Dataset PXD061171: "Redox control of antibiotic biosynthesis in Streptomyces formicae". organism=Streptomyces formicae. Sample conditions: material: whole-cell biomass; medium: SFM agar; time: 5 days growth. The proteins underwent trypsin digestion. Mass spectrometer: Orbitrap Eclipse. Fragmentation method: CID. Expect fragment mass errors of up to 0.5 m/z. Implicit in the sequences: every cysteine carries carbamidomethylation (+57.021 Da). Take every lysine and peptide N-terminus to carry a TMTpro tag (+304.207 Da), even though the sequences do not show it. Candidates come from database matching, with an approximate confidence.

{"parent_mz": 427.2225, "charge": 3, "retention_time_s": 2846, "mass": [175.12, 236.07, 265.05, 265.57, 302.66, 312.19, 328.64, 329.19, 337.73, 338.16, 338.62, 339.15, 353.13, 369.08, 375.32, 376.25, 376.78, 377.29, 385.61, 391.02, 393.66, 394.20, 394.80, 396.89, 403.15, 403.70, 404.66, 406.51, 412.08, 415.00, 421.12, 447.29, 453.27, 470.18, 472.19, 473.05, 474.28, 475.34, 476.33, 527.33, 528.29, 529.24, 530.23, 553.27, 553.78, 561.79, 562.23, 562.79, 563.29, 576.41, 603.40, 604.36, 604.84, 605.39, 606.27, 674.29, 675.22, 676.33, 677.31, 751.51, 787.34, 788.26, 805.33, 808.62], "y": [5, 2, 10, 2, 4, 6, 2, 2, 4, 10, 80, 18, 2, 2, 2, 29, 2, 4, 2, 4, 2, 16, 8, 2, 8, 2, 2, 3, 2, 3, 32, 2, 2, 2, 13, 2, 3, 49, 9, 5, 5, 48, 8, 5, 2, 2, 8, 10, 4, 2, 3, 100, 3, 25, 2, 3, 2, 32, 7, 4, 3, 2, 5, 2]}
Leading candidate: AVEFGCHR [confident, 99%]
Modifications: only the fixed ones | Chemical formula: C49[13C]7H87N15[15N]2O15S | Calculated monoisotopic mass: 1278.6464 Da | From protein: Uncharacterized protein (KY5_5699, A0A291QGR9) | Species: Streptomyces formicae | Observed mass: 1278.646 Da | Residues the ladder does not order: A1-V2
Interpreted peaks:
604.36	b3
338.62	y5++
475.34	b2
529.24	y4
676.33	y5
421.12	precursor-H2O+++
376.25	b1 or b4++
394.20	y6-H2O++
472.19	y3
265.05	y4++
476.33	b2 isotope
530.23	y4 isotope
403.15	y6++
677.31	y5 isotope
312.19	y2
553.27	b7++
805.33	y6
175.12	y1
751.51	b4
787.34	y6-H2O
473.05	y3 isotope